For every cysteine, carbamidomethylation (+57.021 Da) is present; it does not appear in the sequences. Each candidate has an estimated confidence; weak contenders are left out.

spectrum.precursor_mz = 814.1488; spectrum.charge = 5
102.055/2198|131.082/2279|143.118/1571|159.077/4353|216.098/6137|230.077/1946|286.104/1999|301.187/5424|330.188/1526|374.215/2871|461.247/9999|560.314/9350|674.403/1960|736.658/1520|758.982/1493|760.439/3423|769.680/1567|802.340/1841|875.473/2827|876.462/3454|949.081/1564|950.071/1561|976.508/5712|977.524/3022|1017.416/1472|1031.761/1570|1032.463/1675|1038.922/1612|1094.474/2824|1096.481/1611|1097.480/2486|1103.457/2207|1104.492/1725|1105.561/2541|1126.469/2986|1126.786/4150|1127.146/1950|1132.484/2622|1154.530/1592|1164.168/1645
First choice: TGGIGDS[Phospho]RPPSFHPHAGGGS[Phospho]QENLDNDTETDSLVSAQR [0.30]; TGGIGDSRPPS[Phospho]FHPHAGGGS[Phospho]QENLDNDTETDSLVSAQR [0.25]; TGGIGDS[Phospho]RPPS[Phospho]FHPHAGGGSQENLDNDTETDSLVSAQR [0.20]
These differ only in where the modification sits.
Annotated peaks (best match):
461.247 y4
560.314 y5
216.098 b3
976.508 y9
159.077 b2
760.439 y7
374.215 y3
131.082 a2
102.055 immonium E
230.077 int(DN)

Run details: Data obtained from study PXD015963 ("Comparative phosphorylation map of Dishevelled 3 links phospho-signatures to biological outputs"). Sample organism: Homo sapiens. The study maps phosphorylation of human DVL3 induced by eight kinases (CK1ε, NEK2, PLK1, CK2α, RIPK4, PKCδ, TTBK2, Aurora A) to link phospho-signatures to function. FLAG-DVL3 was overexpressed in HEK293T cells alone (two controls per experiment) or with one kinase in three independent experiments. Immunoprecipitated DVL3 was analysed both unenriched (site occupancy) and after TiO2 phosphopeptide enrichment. Sample conditions: strain: HEK293T; material: cells, anti-FLAG immunoprecipitate (DVL3 gel band); genotype: FLAG-DVL3 overexpression; treatment: NEK2 co-expression; extract: unenriched digest. Protease: trypsin. MS2 spectra: HCD, acquired on LTQ Orbitrap Elite.